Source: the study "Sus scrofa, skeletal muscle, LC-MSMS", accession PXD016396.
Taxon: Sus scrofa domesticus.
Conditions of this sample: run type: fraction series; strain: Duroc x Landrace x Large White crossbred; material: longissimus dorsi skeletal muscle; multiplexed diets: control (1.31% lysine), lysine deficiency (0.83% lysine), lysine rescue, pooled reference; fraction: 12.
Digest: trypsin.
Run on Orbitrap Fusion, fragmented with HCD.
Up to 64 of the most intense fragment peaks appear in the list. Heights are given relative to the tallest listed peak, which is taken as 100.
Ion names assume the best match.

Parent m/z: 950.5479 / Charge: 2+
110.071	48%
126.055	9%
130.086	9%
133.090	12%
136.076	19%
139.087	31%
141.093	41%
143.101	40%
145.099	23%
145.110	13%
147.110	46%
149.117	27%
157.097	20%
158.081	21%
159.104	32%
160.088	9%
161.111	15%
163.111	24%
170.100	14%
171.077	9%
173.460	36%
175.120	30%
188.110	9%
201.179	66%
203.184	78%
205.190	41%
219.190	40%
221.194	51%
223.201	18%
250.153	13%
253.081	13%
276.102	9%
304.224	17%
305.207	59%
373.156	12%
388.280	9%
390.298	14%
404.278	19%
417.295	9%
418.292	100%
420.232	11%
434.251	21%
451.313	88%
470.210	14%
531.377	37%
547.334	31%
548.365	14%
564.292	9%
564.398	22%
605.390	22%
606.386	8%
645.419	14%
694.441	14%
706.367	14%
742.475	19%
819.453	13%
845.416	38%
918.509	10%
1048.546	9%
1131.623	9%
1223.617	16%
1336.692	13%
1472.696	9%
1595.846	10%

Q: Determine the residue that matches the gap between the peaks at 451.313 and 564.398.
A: A residue mass of 113.084, that of leucine or isoleucine (L/I), matches the observed gap of 113.085.

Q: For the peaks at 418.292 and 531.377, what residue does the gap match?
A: The peaks are 113.085 apart, matching leucine or isoleucine (L/I) with residue mass 113.084.

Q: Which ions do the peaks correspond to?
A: 451.313 y1 | 564.398 y2 | 418.292 b1 | 531.377 b2 | 694.441 b3 | 1223.617 b8 | 1336.692 b9 | 390.298 a1 | 136.076 immonium Y

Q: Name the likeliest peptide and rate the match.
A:
1. [iTRAQ8plex]-IIYNEDNGIIK[iTRAQ8plex], confident, 99%

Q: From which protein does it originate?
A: Large ribosomal subunit protein uL4 (RPL4, A0A0B8RT95), residues 209 to 219.

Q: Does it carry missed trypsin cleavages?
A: No.

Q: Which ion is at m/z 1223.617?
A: m/z 1223.617: b8, the first 8 residues (IIYNEDNG), charge 1+.